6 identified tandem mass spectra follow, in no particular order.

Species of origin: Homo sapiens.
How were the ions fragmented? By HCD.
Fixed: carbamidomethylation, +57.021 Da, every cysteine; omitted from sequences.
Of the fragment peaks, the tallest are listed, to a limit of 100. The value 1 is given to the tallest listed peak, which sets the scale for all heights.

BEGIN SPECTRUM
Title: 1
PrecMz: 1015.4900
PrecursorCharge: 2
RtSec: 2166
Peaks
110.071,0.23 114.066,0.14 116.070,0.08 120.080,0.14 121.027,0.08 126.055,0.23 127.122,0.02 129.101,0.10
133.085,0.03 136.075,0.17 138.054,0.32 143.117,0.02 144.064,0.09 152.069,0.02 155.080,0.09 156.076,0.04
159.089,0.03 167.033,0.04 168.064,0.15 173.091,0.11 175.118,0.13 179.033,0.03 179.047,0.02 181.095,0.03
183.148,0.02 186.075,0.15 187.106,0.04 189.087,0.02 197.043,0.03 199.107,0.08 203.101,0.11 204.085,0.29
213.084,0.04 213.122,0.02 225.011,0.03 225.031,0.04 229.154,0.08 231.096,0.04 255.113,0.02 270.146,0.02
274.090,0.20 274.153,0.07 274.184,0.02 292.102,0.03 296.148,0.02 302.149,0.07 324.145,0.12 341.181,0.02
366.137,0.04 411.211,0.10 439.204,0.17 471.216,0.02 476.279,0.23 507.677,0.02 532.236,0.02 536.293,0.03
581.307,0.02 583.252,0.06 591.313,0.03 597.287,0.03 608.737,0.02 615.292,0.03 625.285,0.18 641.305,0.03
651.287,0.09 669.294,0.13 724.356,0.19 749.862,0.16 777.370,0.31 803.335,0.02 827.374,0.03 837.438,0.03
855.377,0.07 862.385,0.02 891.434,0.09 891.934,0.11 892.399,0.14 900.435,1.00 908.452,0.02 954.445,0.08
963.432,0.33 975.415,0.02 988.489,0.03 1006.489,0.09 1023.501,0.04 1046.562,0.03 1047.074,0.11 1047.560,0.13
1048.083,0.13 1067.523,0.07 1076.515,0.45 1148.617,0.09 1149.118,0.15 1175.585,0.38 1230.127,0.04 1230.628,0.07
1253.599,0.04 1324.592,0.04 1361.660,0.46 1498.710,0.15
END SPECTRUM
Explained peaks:
immonium H 110.071
immonium F 120.080
int. PG 155.080
immonium W 159.089
y1 175.118
a2 203.101
b2-H2O 213.084
b2 231.096
y2 274.184
int. HW-CO 296.148
int. PGF 302.149
int. HW 324.145
int. PGFH 439.204
y4 476.279
b5 532.236
int. HWVI 536.293
y5 591.313
int. PGFHW 625.285
a6 641.305
b6-H2O 651.287
b6 669.294
int. PGFHWV 724.356
y13++ 749.862
y7 777.370
a7 827.374
b7 855.377
y16-H2O++ 891.434
y16-H2O++ 13C 891.934
y8 892.399
y16++ 900.435
b8 954.445
y9 963.432
b9 1067.523
y10 1076.515
y11 1175.585
b11 1253.599
y12 1361.660
y13 1498.710
Suggested sequence: TEPGFHWVIADGEDTTVR
Conf.: 99%

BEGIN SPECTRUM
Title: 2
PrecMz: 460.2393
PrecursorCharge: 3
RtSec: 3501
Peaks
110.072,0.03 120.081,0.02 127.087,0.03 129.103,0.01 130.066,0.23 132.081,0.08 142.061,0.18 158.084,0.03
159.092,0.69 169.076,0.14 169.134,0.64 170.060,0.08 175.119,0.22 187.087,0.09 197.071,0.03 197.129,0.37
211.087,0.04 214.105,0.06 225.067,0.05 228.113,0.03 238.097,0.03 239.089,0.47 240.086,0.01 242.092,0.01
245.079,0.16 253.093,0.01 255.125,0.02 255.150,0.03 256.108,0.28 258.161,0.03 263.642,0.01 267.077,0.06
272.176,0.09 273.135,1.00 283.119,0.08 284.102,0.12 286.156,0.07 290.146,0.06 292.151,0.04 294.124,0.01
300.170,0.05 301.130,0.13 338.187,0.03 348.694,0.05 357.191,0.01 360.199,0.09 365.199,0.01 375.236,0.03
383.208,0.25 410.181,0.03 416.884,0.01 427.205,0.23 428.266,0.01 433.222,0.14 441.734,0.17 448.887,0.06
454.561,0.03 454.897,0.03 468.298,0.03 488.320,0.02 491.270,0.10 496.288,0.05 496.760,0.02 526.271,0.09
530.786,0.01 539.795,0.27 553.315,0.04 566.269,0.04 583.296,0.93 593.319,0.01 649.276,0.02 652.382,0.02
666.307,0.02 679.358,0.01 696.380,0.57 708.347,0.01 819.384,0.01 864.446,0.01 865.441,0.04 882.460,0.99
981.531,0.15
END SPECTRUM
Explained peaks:
immonium H 110.072
immonium W 159.092
int. PV-CO 169.134
y1 175.119
int. PV 197.129
y3++ 214.105
int. HD 253.093
y4-NH3++ 255.125
int. VW-CO 258.161
y4++ 263.642
int. WL-CO 272.176
a2 273.135
b2-H2O 283.119
b2-NH3 284.102
int. VW 286.156
y2 290.146
y5++ 292.151
int. WL 300.170
b2 301.130
y6++ 348.694
int. WLG 357.191
y9+++ 360.199
int. WPV 383.208
y3-NH3 410.181
y3 427.205
y7-NH3++ 433.222
y7++ 441.734
precursor-NH3+++ 454.561
precursor-NH3+++ 13C 454.897
y8++ 491.270
y4 526.271
y9-H2O++ 530.786
y9++ 539.795
int. PVWLG 553.315
y5-NH3 566.269
y5 583.296
int. PVWLGV 652.382
b5-NH3 666.307
y6-NH3 679.358
y6 696.380
y7-H2O 864.446
y7-NH3 865.441
y7 882.460
y8 981.531
Suggested sequence: NWPVWLGVHDR
Conf.: 99%

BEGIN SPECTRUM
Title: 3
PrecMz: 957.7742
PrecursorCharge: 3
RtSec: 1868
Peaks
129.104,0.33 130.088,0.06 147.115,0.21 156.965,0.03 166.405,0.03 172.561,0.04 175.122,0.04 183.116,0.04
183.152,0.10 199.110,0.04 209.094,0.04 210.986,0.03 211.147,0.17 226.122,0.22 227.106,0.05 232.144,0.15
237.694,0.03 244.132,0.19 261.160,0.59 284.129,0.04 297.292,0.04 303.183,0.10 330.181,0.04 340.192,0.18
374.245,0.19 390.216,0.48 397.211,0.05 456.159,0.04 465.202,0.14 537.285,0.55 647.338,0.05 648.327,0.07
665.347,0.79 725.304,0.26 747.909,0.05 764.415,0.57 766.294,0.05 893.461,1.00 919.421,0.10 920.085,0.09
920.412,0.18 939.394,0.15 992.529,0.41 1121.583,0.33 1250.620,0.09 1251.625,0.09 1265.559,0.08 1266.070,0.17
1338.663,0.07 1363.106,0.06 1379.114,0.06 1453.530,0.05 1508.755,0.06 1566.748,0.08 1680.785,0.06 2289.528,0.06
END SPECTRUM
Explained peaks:
y1 175.122
int. LP-CO 183.152
int. PT 199.110
int. PE-H2O 209.094
int. LP 211.147
int. PE 227.106
y2 232.144
int. PEG 284.129
y3 303.183
int. LPE 340.192
y4 390.216
y5 537.285
y6-H2O 647.338
y6 665.347
y7 764.415
y8 893.461
y19++ 920.412
y9 992.529
y10 1121.583
y11 1250.620
y11 13C 1251.625
Suggested sequence: PPPTSRLPEGCGGGGGGSEEVEVQFSAGR
Conf.: 90%

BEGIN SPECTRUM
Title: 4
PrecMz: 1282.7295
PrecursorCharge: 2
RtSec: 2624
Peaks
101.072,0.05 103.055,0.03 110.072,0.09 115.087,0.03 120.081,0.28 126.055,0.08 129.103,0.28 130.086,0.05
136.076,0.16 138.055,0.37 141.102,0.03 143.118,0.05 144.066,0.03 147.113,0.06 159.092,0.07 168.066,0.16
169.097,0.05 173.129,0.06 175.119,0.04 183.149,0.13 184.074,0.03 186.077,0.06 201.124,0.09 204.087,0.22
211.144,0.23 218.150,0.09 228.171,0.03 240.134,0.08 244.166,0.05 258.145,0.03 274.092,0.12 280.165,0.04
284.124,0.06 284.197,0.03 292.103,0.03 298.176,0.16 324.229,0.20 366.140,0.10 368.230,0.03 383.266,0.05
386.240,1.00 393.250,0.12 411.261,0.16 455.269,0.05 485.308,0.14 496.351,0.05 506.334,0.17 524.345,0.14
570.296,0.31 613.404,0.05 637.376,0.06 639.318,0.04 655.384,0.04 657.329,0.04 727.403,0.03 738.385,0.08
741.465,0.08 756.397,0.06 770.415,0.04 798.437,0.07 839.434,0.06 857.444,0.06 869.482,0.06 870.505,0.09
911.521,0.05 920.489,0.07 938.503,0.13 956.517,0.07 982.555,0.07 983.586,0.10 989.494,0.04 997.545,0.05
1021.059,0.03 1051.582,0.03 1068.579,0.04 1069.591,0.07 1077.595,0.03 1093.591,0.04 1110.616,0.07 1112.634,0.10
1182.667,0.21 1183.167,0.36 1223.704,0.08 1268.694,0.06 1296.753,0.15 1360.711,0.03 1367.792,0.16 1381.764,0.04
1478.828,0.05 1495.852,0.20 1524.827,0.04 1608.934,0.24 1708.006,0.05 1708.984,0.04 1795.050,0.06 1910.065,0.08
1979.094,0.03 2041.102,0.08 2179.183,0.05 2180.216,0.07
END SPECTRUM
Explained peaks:
immonium Q 101.072
y1-H2O 129.103
y1-NH3 130.086
int. PA-CO 141.102
y1 147.113
int. PA 169.097
a2 173.129
int. LP-CO 183.149
b2 201.124
int. LP 211.144
y2 218.150
int. KV 228.171
int. PAA 240.134
b3-H2O 280.165
b3 298.176
int. LPL 324.229
y4-H2O 368.230
a4 383.266
y4 386.240
b4-H2O 393.250
b4 411.261
int. PLLM 455.269
y5 485.308
a5 496.351
b5-H2O 506.334
b5 524.345
int. PLLMD 570.296
y6 613.404
b6-H2O 637.376
b6 655.384
int. PLLMDS 657.329
y7 741.465
b7 770.415
b8-H2O 839.434
b8 857.444
y8 870.505
b9-H2O 938.503
b9 956.517
y9 983.586
y19++ 1021.059
b10-H2O 1051.582
b10 1069.591
y20++ 1077.595
y10 1112.634
y22++ 1182.667
y22++ 13C 1183.167
b12 1268.694
y12 1296.753
y13 1367.792
y14-NH3 1478.828
y14 1495.852
y15 1608.934
y16 1708.006
y17 1795.050
y18 1910.065
y19 2041.102
Suggested sequence: SLPLLMDSVIQALAELEQKVPAAK
Conf.: 99%

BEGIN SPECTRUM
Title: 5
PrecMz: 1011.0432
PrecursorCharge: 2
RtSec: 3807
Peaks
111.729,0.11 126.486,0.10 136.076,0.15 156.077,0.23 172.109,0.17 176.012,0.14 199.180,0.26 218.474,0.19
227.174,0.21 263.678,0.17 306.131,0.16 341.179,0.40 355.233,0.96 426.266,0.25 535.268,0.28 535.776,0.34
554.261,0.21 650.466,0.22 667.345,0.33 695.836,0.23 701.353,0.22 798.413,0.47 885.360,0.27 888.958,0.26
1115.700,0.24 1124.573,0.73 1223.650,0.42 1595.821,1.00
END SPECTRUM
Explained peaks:
y1 156.077
a2 199.180
b2 227.174
b3 355.233
b4 426.266
y5 554.261
y6 667.345
y15++ 798.413
y17-H2O++ 888.958
y11 1124.573
y12 1223.650
y15 1595.821
Suggested sequence: LIQAPFQVTDAAVLNNVAH
Conf.: 90%

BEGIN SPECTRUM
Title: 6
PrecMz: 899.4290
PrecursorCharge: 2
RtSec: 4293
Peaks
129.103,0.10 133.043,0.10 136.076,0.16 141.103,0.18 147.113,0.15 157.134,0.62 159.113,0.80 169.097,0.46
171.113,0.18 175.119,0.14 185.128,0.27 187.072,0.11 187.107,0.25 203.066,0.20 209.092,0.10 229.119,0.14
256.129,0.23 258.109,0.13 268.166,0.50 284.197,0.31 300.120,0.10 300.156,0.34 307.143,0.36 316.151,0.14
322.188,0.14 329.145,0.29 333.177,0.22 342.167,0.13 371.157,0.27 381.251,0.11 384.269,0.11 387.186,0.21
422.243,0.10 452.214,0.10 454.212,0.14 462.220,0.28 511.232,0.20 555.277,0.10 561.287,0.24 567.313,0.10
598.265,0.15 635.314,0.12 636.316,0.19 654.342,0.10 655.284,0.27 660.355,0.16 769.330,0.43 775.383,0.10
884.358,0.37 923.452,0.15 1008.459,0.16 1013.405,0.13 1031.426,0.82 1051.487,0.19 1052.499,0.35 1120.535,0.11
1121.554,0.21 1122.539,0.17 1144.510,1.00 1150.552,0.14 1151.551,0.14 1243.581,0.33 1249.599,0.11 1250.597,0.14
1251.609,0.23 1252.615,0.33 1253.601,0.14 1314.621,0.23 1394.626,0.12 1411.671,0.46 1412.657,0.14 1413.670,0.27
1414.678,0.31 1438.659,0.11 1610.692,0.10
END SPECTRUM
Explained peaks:
y1-H2O 129.103
immonium C(cam) 133.043
y1 147.113
a2 157.134
b2 185.128
int. SPA 256.129
int. PAV 268.166
int. AVI 284.197
int. DSP 300.120
b3 300.156
y2 307.143
int. LDS 316.151
int. DSPA 371.157
int. PAVI 381.251
b4 387.186
y3 454.212
y4 511.232
b6 555.277
y5 598.265
b7 654.342
y6 655.284
y7 769.330
y8 884.358
y9-H2O 1013.405
y9 1031.426
y10 1144.510
y11 1243.581
y12 1314.621
y13 1411.671
Suggested sequence: ALDSPAVIFDNGSGFCK
Conf.: 99%